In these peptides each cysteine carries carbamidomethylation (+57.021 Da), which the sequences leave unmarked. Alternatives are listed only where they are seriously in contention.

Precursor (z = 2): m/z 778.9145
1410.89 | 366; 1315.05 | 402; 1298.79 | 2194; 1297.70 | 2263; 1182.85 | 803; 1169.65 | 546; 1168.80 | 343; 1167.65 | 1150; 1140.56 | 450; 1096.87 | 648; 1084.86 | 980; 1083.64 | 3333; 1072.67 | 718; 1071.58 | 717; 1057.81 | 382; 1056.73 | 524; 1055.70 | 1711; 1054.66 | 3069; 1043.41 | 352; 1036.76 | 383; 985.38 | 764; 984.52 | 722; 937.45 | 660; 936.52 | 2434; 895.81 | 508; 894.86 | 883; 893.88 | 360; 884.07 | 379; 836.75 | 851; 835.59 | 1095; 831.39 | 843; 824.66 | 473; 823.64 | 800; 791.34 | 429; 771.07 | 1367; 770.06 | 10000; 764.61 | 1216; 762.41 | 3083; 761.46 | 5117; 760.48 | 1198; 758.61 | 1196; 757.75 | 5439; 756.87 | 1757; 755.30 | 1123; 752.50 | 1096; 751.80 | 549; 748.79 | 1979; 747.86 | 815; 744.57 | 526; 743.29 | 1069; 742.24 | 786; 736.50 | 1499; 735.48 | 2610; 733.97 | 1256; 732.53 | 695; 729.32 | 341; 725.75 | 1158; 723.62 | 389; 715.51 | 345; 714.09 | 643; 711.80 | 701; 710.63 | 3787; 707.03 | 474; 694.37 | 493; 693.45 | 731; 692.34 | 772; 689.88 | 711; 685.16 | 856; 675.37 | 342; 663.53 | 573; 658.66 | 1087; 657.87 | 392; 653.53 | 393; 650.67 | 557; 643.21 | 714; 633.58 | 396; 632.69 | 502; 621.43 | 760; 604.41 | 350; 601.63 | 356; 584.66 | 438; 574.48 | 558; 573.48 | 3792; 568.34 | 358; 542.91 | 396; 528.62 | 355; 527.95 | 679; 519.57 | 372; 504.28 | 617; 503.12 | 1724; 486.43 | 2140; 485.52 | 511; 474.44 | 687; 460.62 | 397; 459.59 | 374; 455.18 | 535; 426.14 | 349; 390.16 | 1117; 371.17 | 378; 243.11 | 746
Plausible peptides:
#1 MKDVFTSFVQNIK [0.99]
Modifications: none
Elemental formula: C71H113N17O20S
Protein: Serine/threonine-protein kinase STE20 (STE20, Q03497)
Precursor neutral mass: 1555.814 Da
Matched peaks: 835.59 y7, 936.52 y8, 1083.64 y9, 1182.85 y10, 474.44 b4, 621.43 b5, 1410.89 b12, 604.41 b5-17, 791.34 b7-18, 1297.70 y11 or b11, 770.06 precursor-18^2, 937.45 y8 13C

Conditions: This one is from Saccharomyces cerevisiae. enzyme=trypsin. Instrument | LTQ Orbitrap. Fragment m/z values are accurate only to about 0.5.